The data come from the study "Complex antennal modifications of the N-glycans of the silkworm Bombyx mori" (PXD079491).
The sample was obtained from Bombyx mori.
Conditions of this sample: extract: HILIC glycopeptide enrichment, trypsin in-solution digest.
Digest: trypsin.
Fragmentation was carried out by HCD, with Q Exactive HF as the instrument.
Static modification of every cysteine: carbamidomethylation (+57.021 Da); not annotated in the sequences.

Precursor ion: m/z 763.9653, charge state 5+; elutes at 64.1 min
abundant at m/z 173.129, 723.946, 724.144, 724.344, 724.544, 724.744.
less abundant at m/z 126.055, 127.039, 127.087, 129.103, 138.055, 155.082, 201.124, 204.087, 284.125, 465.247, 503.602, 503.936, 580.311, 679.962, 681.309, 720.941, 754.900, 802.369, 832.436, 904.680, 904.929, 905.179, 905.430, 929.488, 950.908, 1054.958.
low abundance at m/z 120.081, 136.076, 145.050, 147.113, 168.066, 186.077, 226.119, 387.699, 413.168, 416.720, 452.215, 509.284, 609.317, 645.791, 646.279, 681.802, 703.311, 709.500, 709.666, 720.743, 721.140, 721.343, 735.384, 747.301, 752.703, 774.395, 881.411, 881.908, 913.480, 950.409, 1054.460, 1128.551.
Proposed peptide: SIPGEEEGVGGVGANHAPPDDNHAPPAADKPPPEPQHK - weak
Annotation: y1 147.11, y4 509.28, y6 735.38, y7 832.44, y7^2 416.72, y8 929.49, y8^2 465.25, y14^2 754.90, y14^3 503.60, y36^5 723.95, b2 201.12, b25^3 802.37, y1-18 129.10, a2 173.13, y14^3 iso1 503.94, y36^5 iso1 724.14, y36^5 iso2 724.34, y36^5 iso3 724.54